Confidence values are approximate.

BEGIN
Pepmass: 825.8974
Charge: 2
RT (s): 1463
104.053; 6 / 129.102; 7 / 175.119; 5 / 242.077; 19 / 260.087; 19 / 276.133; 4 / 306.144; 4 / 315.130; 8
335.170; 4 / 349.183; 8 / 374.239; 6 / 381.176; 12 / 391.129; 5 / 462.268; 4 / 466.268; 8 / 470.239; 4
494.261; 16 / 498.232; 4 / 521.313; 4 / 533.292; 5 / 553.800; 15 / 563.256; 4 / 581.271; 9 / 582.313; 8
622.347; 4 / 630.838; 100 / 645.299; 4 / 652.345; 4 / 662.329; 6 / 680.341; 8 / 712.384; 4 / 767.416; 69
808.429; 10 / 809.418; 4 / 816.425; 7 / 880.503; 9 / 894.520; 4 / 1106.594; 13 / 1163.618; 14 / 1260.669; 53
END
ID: DSGMPGPEIPHAISSR
P(correct): 0.99
Not ruled out: none
Modifications: none; Backbone bonds with an ion: 9 of 15; Source protein: Glutamine amidotransferase class-II (Amuc_0458, B2UNI4); Taxon: Akkermansia muciniphila; Measured neutral mass: 1649.780 Da; Order taken from the database: D1-G3, P7-E8, P10-A12
Matched peaks: 104.05 (immonium M), 175.12 (y1), 242.08 (b3-H2O), 260.09 (b3), 349.18 (y3), 381.18 (int(PGPE)), 391.13 (b4), 462.27 (y4), 494.26 (int(PGPEI)), 553.80 (y10 2+), 582.31 (y11 2+), 630.84 (y12 2+), 767.42 (y7), 880.50 (y8), 1106.59 (y10), 1163.62 (y11), 1260.67 (y12)

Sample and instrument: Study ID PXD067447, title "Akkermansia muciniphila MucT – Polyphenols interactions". Source organism: Akkermansia muciniphila ATCC BAA-835. The sample: strain: MucT (ATCC BAA-835); material: cells; medium: basal medium; treatment: vehicle control; time: 21 h. Digested with trypsin. Fragmentation was carried out by HCD, with Orbitrap Exploris 480 as the instrument.